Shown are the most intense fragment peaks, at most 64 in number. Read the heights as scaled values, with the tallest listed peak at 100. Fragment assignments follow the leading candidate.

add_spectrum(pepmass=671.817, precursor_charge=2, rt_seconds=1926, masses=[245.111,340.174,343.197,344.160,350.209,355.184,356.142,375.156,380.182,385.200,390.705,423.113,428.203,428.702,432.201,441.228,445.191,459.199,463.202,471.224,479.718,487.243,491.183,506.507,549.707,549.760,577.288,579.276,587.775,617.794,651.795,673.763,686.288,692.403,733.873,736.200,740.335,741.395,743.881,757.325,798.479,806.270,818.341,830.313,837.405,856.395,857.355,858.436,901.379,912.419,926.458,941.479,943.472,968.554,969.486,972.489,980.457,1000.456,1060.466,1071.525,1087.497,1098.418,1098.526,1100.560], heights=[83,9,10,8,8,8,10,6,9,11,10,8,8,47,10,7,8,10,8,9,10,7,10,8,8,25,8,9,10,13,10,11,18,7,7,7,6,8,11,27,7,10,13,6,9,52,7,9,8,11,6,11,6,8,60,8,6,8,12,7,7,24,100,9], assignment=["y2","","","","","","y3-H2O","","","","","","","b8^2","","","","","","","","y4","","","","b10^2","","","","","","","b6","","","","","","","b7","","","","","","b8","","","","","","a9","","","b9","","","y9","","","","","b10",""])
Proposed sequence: GERDPMAVIEPE, 99%
Formula: C56H91N15O21S | Theoretical neutral mass: 1341.6235 Da | Explained intensity: 49% | Protein: DUF4167 domain-containing protein (CCNA_00920, A0A0H3C6N5) | Residues: 272-283 | Precursor neutral mass: 1341.619 Da | Cleavage: one end was not made by the enzyme

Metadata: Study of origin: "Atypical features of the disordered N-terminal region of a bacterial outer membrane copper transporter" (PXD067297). Source organism: Caulobacter vibrioides NA1000. Sample conditions: strain: NA1000; medium: PYE. Proteins were digested with trypsin. The mass spectrometer used for acquisition was timsTOF Pro.